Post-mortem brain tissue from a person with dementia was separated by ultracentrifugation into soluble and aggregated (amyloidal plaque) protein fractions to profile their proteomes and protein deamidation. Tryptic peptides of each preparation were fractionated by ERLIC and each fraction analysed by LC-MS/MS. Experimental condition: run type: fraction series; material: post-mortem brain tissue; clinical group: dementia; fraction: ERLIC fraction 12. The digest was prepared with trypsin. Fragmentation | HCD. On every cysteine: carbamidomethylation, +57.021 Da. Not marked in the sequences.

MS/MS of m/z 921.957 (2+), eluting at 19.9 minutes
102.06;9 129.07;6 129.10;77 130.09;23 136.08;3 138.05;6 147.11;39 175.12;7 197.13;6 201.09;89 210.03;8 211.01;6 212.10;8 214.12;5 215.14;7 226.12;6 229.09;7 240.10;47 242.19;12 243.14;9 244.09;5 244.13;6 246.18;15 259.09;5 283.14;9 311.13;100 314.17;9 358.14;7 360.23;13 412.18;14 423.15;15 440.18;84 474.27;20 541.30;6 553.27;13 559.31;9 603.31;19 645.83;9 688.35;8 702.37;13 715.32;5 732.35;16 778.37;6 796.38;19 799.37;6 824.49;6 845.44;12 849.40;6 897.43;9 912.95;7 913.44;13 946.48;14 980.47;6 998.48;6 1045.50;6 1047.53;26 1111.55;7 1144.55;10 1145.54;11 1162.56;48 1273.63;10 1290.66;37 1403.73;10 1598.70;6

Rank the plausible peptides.
(pyro)-QQAEIKDTTLEENNVK (confidence 99%)

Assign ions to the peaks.
m/z 102.06: imm. E
m/z 129.10: y1-H2O
m/z 130.09: y1-NH3
m/z 147.11: y1
m/z 197.13: int. TL-H2O
m/z 201.09: int. AE
m/z 212.10: a2
m/z 214.12: int. NV
m/z 215.14: int. TL
m/z 229.09: int. NN
m/z 240.10: b2
m/z 242.19: int. IK
m/z 243.14: int. EI
m/z 244.09: int. EN
m/z 244.13: int. KD
m/z 246.18: y2
m/z 259.09: int. EE
m/z 283.14: a3
m/z 311.13: b3
m/z 314.17: int. AEI
m/z 358.14: int. ENN
m/z 360.23: y3
m/z 412.18: a4
m/z 423.15: b4-NH3
m/z 440.18: b4
m/z 474.27: y4
m/z 553.27: b5
m/z 603.31: y5
m/z 645.83: y11²⁺
m/z 702.37: y12²⁺
m/z 715.32: y6-NH3
m/z 732.35: y6
m/z 778.37: b7-H2O
m/z 796.38: b7
m/z 799.37: b14²⁺
m/z 845.44: y7
m/z 897.43: b8
m/z 912.95: precursor-H2O²⁺
m/z 913.44: precursor-NH3²⁺
m/z 946.48: y8
m/z 980.47: b9-H2O
m/z 998.48: b9
m/z 1047.53: y9
m/z 1111.55: b10
m/z 1144.55: y10-H2O
m/z 1145.54: y10-NH3
m/z 1162.56: y10
m/z 1273.63: y11-NH3
m/z 1290.66: y11
m/z 1403.73: y12